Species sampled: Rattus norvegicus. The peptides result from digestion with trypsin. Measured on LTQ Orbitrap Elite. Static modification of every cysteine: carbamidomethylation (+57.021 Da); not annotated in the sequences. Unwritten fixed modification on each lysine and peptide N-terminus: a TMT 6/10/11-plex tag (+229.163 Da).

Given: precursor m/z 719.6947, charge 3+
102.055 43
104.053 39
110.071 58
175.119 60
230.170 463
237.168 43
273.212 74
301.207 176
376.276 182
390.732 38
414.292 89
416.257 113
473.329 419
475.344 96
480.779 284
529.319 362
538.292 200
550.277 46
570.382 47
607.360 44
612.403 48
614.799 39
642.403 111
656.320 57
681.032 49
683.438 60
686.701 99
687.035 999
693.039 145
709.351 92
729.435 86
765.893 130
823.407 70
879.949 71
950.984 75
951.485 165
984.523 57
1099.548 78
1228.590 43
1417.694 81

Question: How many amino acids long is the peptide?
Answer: It has 15 residues.

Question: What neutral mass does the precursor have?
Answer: (m/z − 1.00728) × 3 = 2156.062 Da.

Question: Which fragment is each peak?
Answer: 376.276: y1; 473.329: y2; 237.168: y2(2+); 416.257: y5(2+); 480.779: y6(2+); 538.292: y7(2+); 301.207: b1; 414.292: b2; 529.319: b3; 642.403: b4; 729.435: b5; 612.403: y3-NH3; 683.438: y4-NH3; 1417.694: y11-H3PO4; 709.351: y11-H3PO4(2+); 765.893: y12-H3PO4(2+); 823.407: y13-H3PO4(2+); 879.949: y14-H3PO4(2+); 984.523: b8-H3PO4; 1099.548: b9-H3PO4; 1228.590: b10-H3PO4; 273.212: a1; 687.035: prec-H3PO4(3+); 102.055: immonium E; 104.053: immonium M; 230.170: whole tag

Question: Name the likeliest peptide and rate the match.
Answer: ALDISAS(+79.97)DDEMARPK
Posterior probability: 90%
Alternative assignments: ALDIS(+79.97)ASDDEMARPK (5%)
The peaks do not settle the modification site.

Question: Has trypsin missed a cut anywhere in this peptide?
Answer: No missed sites.

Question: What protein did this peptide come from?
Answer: Acylamino-acid-releasing enzyme (Apeh, P13676), residues 181 to 195.

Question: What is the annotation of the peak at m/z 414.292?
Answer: m/z 414.292 is assigned as b2, that is, the first 2 residues (AL), charge 1+.